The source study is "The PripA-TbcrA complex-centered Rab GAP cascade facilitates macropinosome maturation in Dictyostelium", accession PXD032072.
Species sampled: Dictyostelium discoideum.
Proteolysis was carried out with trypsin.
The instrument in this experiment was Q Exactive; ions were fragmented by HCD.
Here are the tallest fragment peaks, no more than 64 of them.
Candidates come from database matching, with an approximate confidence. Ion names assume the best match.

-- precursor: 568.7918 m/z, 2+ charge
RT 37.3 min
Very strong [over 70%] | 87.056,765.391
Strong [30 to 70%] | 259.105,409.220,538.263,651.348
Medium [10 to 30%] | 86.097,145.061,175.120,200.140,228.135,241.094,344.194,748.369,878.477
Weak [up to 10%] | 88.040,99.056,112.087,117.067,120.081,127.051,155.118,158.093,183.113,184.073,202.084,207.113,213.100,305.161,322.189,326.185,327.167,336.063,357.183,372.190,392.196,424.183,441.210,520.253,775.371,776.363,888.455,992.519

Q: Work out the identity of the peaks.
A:
mz,ion
175.12,y1
322.19,y2
409.22,y3
538.26,y4
651.35,y5
765.39,y6
878.48,y7
992.52,y8
145.06,b2
259.11,b3
372.19,b4
158.09,y1-NH3
305.16,y2-NH3
392.20,y3-NH3
520.25,y4-H2O
748.37,y6-NH3
127.05,b2-H2O
241.09,b3-H2O
117.07,a2
344.19,a4
184.07,internal-SN-H2O
200.14,internal-NI-CO
202.08,internal-SN
228.14,internal-NI
86.10,imm. L/I
87.06,imm. N
112.09,imm. R-NH3
120.08,imm. F

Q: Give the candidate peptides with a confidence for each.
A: GSNINLESFR (prob. 0.99)

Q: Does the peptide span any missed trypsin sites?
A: No.

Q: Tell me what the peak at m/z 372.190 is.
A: The peak at m/z 372.190 belongs to b4, i.e. the first 4 residues (GSNI), charge 1+.